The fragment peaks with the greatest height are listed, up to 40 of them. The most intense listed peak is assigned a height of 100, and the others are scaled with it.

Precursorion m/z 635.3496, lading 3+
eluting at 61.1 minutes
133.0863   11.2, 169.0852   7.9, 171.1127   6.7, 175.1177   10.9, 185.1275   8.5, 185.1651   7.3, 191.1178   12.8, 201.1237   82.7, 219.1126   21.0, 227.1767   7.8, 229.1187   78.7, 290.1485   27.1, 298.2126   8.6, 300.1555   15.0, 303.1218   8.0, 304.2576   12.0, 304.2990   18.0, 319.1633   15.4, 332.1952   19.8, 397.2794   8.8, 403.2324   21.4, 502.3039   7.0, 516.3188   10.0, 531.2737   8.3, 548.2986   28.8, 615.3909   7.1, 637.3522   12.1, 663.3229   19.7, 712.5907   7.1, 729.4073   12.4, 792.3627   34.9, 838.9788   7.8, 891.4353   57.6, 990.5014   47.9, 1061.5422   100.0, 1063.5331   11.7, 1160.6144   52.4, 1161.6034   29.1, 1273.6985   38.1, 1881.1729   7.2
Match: VEAFALLVAVVEDMNKR
How sure: 99%
Competing matches: n/a
Elemental formula: C85H142N22O25S | Theoretical neutral mass: 1903.0237 Da | Error: +1.7 ppm | Explained intensity: 82% | Measured neutral mass: 1903.027 Da
Labelled peaks: 175.12 -> y1 | 548.30 -> y4 | 663.32 -> y5 | 792.36 -> y6 | 891.44 -> y7 | 990.50 -> y8 | 1061.54 -> y9 | 531.27 -> y9++ | 1160.61 -> y10 | 1273.70 -> y11 | 637.35 -> y11++ | 729.41 -> y13++ | 229.12 -> b2 | 300.16 -> b3 | 201.12 -> a2 | 171.11 -> internal VA | 185.13 -> internal AL | 191.12 -> internal AF-CO | 219.11 -> internal AF | 227.18 -> internal LL | 290.15 -> internal AFA | 298.21 -> internal ALL | 332.20 -> internal FAL | 397.28 -> internal ALLV | 403.23 -> internal AFAL

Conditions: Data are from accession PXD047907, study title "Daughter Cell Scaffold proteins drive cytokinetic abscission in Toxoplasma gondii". Organism: Toxoplasma gondii GT1. Experimental condition: material: tachyzoites. Protein digestion was performed with trypsin. Spectra were acquired on Q Exactive.